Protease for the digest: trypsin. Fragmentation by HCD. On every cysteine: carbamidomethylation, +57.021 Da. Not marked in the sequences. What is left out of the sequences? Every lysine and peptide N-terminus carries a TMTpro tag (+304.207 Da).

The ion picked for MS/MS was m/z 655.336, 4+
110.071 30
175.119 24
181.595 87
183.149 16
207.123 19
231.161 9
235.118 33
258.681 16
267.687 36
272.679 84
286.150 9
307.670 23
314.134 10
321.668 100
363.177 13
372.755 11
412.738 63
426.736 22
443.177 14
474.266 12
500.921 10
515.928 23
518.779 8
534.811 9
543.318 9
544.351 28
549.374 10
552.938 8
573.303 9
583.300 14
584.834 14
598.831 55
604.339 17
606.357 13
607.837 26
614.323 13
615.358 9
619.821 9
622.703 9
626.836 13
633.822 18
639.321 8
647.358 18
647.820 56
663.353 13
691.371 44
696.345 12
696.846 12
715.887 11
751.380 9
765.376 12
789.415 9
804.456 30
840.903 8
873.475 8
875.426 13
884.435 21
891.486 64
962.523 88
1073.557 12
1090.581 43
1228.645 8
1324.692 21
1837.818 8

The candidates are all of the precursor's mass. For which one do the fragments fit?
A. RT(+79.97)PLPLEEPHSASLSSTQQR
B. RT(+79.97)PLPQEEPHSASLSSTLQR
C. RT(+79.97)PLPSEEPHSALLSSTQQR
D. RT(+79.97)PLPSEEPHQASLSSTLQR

D, namely RT(+79.97)PLPSEEPHQASLSSTLQR. The counts of b and y ions that match are 5 for A, 10 for B, 11 for C and 17 for D.

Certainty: 0.99
Labelled peaks:
* 110.07 = imm(H)
* 175.12 = y_1
* 207.12 = int PH-CO
* 231.16 = b_1++
* 235.12 = int PH
* 272.68 = b_2-H3PO4++
* 286.15 = y_2-NH3
* 314.13 = int PSE
* 321.67 = b_2++
* 363.18 = int PHQ
* 426.74 = b_4++
* 443.18 = int PSEE
* 518.78 = b_6++
* 544.35 = b_2-H3PO4
* 552.94 = b_11+++
* 583.30 = b_7++
* 598.83 = b_8-H3PO4++
* 604.34 = y_5
* 614.32 = y_11++
* 647.36 = b_9-H3PO4++
* 647.82 = b_8++
* 691.37 = y_6
* 696.35 = b_9++
* 696.85 = b_9++ isotope
* 715.89 = b_10-H3PO4++
* 804.46 = y_7
* 873.48 = y_8-H2O
* 875.43 = y_16-NH3++
* 891.49 = y_8
* 962.52 = y_9
* 1073.56 = y_10-NH3
* 1090.58 = y_10
* 1324.69 = y_12